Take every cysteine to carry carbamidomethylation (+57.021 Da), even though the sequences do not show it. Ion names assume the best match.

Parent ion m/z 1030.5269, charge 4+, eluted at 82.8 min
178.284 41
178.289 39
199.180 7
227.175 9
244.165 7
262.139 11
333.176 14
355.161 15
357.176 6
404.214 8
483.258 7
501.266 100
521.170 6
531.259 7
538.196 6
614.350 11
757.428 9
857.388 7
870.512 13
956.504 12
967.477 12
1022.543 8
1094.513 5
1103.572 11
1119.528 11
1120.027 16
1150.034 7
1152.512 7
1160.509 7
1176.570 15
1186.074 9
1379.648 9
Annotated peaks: {"y2+ +DK": 262.139, "y3+ +A": 333.176, "y4+ +A": 404.214, "y5+ +P": 501.266, "y6+ +I": 614.350, "y9+ +DQV": 956.504, "y10+ +F": 1103.572, "y12+ +EM(+15.99)": 1379.648, "y17++": 967.477, "b2+ +LL": 227.175, "b8+": 757.428, "b9+ +I": 870.512, "y5-H2O+": 483.258, "a2+": 199.180, "internal PAAD": 355.161, "internal QID": 357.176, "internal M(+15.99)FDQ": 538.196}
Match: LLVM(+15.99)GGGIIGLEMGTVYHALGSQIDVVEM(+15.99)FDQVIPAADK [0.85]; alternatively LLVM(+15.99)GGGIIGLEM(+15.99)GTVYHALGSQIDVVEMFDQVIPAADK [0.05]
Localization is not certain.
PTMs: oxidation on M4 and oxidation on M29 | Formula: C183H296N44O57S3 | Calculated monoisotopic mass: 4118.0778 Da | Precursor error: +0.2 ppm | Intensity explained: 58% | Bond coverage: 12 of 38 | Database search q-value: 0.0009 | Protein's organism: Escherichia coli | Stretches of unproven order: V3-I8, G10-S22, Q23-V27, E28-M29, D31-V33, D38-K39

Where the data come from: Source species: Escherichia coli. The sample: run type: fraction series; strain: K12; material: affinity pull-down eluate from cell lysate; genotype: SPA-tagged yacL; treatment: anti-FLAG pull-down, bait YacL; extract: sulfo-SDA crosslinked tryptic peptides, peptide size exclusion fraction; fraction: SEC fraction 05. The digesting enzyme was trypsin. Analysis was carried out on Orbitrap Fusion Lumos.